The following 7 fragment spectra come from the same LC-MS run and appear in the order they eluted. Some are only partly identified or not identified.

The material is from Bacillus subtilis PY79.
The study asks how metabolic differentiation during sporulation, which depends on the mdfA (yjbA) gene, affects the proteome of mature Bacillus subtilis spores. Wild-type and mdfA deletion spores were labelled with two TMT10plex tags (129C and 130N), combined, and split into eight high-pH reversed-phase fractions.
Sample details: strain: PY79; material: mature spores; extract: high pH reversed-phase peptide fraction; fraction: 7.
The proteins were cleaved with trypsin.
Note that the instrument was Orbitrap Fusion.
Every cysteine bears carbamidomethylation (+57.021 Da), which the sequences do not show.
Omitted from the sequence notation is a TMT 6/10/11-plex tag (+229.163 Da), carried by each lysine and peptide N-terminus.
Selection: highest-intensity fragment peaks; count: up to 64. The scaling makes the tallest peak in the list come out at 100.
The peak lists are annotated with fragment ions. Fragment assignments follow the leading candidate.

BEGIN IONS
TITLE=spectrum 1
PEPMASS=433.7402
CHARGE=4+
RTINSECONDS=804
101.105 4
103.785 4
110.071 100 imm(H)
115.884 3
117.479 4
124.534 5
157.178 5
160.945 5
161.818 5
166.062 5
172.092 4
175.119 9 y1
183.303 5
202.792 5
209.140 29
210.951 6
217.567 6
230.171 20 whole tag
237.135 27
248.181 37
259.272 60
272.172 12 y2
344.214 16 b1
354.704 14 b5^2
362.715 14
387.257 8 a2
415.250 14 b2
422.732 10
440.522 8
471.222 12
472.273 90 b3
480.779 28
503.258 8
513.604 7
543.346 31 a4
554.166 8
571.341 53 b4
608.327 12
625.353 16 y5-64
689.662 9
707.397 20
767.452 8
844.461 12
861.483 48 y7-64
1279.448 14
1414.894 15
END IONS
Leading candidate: NAGVHVHVM(ox)NRPR - strong

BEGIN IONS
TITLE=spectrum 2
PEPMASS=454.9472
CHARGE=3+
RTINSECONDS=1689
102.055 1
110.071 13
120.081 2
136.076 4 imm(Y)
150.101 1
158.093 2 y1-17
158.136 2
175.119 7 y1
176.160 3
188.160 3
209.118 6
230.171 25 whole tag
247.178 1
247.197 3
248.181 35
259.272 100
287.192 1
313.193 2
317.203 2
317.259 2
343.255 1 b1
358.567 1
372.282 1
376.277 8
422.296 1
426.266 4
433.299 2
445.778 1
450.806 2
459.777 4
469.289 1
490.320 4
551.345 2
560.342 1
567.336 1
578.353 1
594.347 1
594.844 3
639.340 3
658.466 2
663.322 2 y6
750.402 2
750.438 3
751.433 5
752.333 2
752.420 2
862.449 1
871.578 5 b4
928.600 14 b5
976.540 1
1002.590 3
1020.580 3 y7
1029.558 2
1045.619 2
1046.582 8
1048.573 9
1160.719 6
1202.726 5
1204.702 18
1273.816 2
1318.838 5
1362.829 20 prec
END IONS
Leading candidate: IKGNGPYR - strong

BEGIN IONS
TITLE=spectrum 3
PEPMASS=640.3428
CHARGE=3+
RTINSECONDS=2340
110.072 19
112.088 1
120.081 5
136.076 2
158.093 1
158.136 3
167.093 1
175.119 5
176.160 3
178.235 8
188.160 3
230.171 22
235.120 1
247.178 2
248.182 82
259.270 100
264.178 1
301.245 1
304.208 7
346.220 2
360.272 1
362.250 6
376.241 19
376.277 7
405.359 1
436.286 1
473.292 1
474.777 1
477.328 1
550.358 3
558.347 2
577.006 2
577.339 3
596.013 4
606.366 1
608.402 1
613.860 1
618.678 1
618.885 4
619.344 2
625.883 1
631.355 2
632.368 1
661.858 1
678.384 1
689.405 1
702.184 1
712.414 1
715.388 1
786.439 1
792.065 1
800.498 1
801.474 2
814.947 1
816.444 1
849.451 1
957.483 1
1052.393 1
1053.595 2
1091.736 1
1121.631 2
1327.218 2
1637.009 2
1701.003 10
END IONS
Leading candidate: no confident match

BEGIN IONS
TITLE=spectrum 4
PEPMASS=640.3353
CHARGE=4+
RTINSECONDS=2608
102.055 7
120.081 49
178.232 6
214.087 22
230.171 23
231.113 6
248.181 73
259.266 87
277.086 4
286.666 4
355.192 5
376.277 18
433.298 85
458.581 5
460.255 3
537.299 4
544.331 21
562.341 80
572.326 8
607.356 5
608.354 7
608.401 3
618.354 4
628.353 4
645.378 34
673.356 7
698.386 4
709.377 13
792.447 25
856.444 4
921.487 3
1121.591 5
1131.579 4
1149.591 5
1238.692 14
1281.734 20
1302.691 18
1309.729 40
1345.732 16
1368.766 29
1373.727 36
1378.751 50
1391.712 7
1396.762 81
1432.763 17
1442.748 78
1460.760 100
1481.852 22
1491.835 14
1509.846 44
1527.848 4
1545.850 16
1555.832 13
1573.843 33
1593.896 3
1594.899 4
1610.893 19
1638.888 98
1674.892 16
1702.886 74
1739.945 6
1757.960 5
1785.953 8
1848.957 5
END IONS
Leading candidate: none found

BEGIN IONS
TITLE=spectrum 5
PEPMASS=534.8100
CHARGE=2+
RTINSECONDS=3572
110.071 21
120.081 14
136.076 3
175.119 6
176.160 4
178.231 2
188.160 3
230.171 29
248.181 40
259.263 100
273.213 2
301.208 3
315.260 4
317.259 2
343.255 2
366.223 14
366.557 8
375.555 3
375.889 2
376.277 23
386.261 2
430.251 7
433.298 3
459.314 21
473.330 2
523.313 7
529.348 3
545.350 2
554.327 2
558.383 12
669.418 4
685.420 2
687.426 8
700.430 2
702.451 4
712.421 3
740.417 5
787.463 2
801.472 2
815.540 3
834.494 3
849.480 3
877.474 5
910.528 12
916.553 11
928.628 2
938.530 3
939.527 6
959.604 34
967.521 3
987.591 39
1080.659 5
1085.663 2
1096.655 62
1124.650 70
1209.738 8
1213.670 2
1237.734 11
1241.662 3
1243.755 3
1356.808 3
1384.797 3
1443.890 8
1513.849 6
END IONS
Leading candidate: unidentified

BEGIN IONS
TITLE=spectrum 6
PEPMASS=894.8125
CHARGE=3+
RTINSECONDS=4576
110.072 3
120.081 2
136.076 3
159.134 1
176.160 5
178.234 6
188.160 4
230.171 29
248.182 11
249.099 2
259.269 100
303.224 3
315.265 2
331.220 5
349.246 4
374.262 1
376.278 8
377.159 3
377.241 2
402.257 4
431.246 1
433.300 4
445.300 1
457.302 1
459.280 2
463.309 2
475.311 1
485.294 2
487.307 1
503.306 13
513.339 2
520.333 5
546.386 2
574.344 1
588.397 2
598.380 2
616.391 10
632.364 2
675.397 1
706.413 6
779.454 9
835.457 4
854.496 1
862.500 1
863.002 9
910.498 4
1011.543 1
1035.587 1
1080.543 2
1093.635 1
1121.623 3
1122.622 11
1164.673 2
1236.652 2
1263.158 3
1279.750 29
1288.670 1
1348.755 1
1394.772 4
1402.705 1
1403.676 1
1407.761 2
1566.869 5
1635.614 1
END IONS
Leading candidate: not identified

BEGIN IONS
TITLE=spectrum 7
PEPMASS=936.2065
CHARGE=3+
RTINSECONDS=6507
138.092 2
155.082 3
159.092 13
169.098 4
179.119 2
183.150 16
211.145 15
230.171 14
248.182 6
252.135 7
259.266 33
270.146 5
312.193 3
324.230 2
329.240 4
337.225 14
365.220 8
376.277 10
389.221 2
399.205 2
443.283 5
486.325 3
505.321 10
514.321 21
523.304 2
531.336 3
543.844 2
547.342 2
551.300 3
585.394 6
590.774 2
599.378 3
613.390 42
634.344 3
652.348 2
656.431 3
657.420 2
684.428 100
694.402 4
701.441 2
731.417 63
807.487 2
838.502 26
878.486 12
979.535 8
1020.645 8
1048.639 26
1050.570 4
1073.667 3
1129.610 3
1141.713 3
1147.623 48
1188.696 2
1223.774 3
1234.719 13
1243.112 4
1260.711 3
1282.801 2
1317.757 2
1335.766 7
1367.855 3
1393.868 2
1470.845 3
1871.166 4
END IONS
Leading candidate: not identified